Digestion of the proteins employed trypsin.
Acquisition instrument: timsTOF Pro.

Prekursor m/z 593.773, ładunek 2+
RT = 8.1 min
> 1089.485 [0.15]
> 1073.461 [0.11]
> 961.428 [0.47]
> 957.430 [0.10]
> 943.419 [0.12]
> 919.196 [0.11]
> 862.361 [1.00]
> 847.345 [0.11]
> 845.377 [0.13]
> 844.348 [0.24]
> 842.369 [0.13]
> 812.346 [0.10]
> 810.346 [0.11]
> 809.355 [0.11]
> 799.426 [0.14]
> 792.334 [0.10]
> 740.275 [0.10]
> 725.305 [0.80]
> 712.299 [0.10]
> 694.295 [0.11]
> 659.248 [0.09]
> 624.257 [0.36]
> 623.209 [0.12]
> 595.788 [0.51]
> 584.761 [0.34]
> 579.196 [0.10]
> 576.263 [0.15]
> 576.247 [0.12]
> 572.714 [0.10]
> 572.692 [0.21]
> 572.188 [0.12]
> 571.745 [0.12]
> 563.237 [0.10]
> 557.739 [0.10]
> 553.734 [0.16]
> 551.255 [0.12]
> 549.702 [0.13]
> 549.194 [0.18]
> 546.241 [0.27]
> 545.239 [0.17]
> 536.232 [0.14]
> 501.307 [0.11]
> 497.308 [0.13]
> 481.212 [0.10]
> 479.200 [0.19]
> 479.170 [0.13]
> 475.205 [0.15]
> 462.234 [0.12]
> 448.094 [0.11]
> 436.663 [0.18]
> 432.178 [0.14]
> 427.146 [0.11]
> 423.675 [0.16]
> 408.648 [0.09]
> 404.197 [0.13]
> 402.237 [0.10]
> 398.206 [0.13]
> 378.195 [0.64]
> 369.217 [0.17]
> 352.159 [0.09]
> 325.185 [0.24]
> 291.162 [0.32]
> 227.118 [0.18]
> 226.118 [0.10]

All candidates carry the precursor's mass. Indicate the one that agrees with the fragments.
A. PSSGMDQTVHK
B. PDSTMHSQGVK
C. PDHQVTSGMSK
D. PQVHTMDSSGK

Option D: PQVHTMDSSGK.

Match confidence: 99%
Peak annotations: y3 (291.162) | y4 (378.195) | y6 (624.257) | y7 (725.305) | y8 (862.361) | y9 (961.428) | y9++ (481.212) | y10 (1089.485) | y10++ (545.239) | b2 (226.118) | b3 (325.185) | b4 (462.234) | b7 (809.355) | y5-H2O (475.205) | y8-H2O (844.348) | y9-H2O (943.419) | b7-NH3 (792.334) | precursor-H2O++ (584.761)